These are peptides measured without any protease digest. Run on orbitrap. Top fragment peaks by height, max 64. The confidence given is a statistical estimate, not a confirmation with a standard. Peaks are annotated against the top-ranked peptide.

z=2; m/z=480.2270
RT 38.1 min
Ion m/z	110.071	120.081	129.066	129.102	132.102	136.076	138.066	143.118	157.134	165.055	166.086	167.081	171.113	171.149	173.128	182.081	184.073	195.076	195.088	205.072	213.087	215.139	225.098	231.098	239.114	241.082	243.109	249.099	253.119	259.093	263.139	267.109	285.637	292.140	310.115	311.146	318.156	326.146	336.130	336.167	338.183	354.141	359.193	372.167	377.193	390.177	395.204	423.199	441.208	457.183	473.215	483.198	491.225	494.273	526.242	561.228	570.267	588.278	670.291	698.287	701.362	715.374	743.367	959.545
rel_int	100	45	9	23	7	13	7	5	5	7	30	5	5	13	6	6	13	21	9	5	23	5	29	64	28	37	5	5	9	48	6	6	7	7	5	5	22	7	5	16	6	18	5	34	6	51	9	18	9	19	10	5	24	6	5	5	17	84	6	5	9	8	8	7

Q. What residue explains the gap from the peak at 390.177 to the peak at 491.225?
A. Subtraction gives 101.048, which matches the residue mass of threonine (T) (101.048).

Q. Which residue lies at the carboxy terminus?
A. Phenylalanine [F].

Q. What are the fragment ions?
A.
| m/z | ion |
|---|---|
| 166.09 | y1+ +F |
| 253.12 | y2+ +S |
| 390.18 | y3+ +H |
| 491.23 | y4+ +T |
| 588.28 | y5+ +P |
| 701.36 | y6+ +I |
| 259.09 | b2+ +EE |
| 372.17 | y3-H2O+ |
| 473.22 | y4-H2O+ |
| 285.64 | y5-H2O++ |
| 241.08 | b2-H2O+ |
| 231.10 | a2+ |
| 225.10 | internal HS |
| 239.11 | internal TH |
| 318.16 | internal PTH-H2O |
| 326.15 | internal THS |
| 336.17 | internal PTH |
| 423.20 | internal PTHS |
| 110.07 | imm H |
| 120.08 | imm F |

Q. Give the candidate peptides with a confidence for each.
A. EEIPTHSF
Estimated probability: 99%
Alternative assignments: none

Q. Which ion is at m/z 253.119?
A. m/z 253.119 = y2+; the last 2 residues (SF), charge 1+.

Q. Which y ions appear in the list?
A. y1, y2, y3, y4, y5 and y6.

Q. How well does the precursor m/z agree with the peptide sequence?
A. With a calculated m/z of 480.2271, the error comes to -0.2 ppm.